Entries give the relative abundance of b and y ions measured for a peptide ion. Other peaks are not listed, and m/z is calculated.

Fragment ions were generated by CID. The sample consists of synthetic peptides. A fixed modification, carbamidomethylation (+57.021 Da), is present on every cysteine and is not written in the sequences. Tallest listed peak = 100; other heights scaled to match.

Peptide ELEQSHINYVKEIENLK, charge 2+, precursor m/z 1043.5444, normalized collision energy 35
1249.6787,100[y10+] 873.5040,80[y7+] 972.5724,67[y8+] 1213.5848,67[b10+] 837.4101,53[b7+] 970.4916,53[b16++]
792.4069,47[b13++] 1583.8064,47[b13+] 616.3665,40[y5+] 724.3260,40[b6+] 857.9598,40[y14++] 1135.6357,40[y9+]
1712.8490,40[b14+] 745.4091,33[y6+] 979.0231,33[y16++] 486.7899,27[y8++] 503.2824,27[y4+] 750.4145,27[y12++]
856.9282,27[b14++] 913.9496,27[b15++] 922.4811,27[y15++] 1341.6797,27[b11+] 1362.7627,27[y11+] 1499.8217,27[y12+]
374.2398,20[y3+] 500.2351,20[b4+] 557.7618,20[b9++] 671.3435,20[b11++] 951.4531,20[b8+] 1114.5164,20[b9+]
1586.8536,20[y13+] 568.3215,13[y9++] 793.9305,13[y13++] 607.2960,7[b10++] 681.8850,7[y11++] 735.8648,7[b12++]
1470.7223,7[b12+]

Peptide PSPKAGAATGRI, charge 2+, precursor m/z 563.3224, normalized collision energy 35
471.2800,100[y10++] 941.5527,96[y10+] 716.4050,87[y8+] 645.3679,67[y7+] 844.4999,35[y9+] 481.2769,22[b5+]
497.7751,20[b11++] 517.3093,15[y5+] 422.7536,10[y9++] 588.3464,10[y6+] 410.2398,9[b4+] 446.2722,9[y4+]
185.0921,8[b2+] 323.1876,8[y7++] 282.1448,5[b3+] 609.3355,5[b7+] 680.3726,5[b8+] 345.2245,4[y3+]
538.2984,4[b6+] 514.7960,2[y11++] 781.4203,2[b9+]

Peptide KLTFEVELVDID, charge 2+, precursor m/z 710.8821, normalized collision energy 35
644.3634,100[b11++] 1059.6085,96[b9+] 1174.6354,81[b10+] 587.8214,58[b10++] 960.5400,25[b8+] 718.4134,19[b6+]
362.1558,18[y3+] 847.4560,17[b7+] 530.3079,12[b9++] 574.3083,12[y5+] 619.3450,11[b5+] 461.2242,8[y4+]
931.4619,8[y8+] 247.1288,7[y2+] 802.4193,6[y7+] 480.7737,4[b8++] 490.3024,4[b4+] 343.2340,3[b3+]
1292.6620,3[y11+] 424.2316,1[b7++] 1078.5303,1[y9+] 1179.5780,1[y10+]

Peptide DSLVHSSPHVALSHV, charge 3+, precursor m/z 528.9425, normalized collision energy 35
480.7303,100[b9++] 585.8044,62[y11++] 517.2749,56[y10++] 625.3668,29[y6+] 635.3386,21[y12++] 316.1503,17[b3+]
734.3706,17[b14++] 430.2429,15[y8++] 342.1772,12[y3+] 455.2613,12[y4+] 565.7831,12[b11++] 665.8411,12[b13++]
691.8806,12[y13++] 415.2187,10[b4+] 552.2776,10[b5+] 622.3251,10[b12++] 255.1452,8[y2+] 381.7165,8[y7++]
473.7589,8[y9++] 726.3417,6[b7+] 1033.5425,6[y10+] 203.0663,4[b2+] 639.3097,4[b6+] 735.3966,4[y14++]
762.4257,4[y7+] 823.3945,4[b8+] 859.4785,4[y8+] 946.5105,4[y9+] 960.4534,4[b9+] 412.2009,2[b8++]

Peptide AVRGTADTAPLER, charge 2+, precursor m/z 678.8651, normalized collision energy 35
671.3471,100[b7+] 686.3832,75[y6+] 843.4319,23[b9+] 1030.5164,22[y10+] 1182.6113,18[b12+] 585.3355,17[y5+]
514.2984,11[y4+] 643.3466,7[y12++] 801.4101,7[y7+] 327.2139,6[b3+] 515.7618,6[y10++] 872.4472,5[y8+]
1053.5687,5[b11+] 556.3202,4[b6+] 772.3948,3[b8+] 973.4949,3[y9+] 384.2354,2[b4+] 417.2456,2[y3+]
591.8093,2[b12++] 593.8124,2[y11++] 304.1616,1[y2+] 470.7460,1[b10++] 527.2880,1[b11++]

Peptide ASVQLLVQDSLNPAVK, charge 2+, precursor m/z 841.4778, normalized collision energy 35
414.2711,100[y4+] 1268.6844,94[b12+] 971.5156,71[y9+] 1070.5841,56[y10+] 528.3140,53[y5+] 711.4399,39[b7+]
1183.6681,32[y11+] 1535.8428,31[b15+] 954.5255,29[b9+] 612.3715,27[b6+] 728.4301,25[y7+] 1154.6416,23[b11+]
712.9090,17[y13++] 641.3981,16[y6+] 1041.5575,11[b10+] 1296.7522,9[y12+] 1436.7744,8[b14+] 499.2875,7[b5+]
246.1812,3[y2+] 762.4432,3[y14++] 317.2183,2[y3+] 386.2034,2[b4+] 648.8797,1[y12++] 1365.7373,1[b13+]

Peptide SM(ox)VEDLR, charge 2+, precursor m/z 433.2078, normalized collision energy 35
631.3409,100[y5+] 288.2030,70[y2+] 578.2126,44[b5+] 235.0747,39[b2+] 532.2725,35[y4+] 334.1431,16[b3+]
403.2299,9[y3+] 389.6918,6[y6++] 463.1857,5[b4+] 175.1190,3[y1+] 316.1741,2[y5++] 691.2967,2[b6+]

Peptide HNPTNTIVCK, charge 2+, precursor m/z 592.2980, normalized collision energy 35
932.4870,100[y8+] 252.1091,35[b2+] 1046.5299,17[y9+] 523.7686,12[y9++] 877.4526,9[b8+] 307.1435,7[y2+]
406.2119,6[y3+] 778.3842,4[b7+] 1037.4833,3[b9+] 519.2960,2[y4+] 665.3002,2[b6+] 734.3865,2[y6+]
835.4342,2[y7+] 466.7471,1[y8++] 620.3436,1[y5+]

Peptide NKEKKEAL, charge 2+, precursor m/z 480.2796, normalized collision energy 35
414.7323,100[b7++] 423.2582,63[y7++] 717.4141,49[y6+] 588.3715,31[y5+] 460.2766,23[y4+] 372.1878,20[b3+]
243.1452,14[b2+] 828.4574,14[b7+] 379.2138,11[b6++] 203.1390,9[y2+] 628.3777,9[b5+] 757.4203,9[b6+]
500.2827,6[b4+]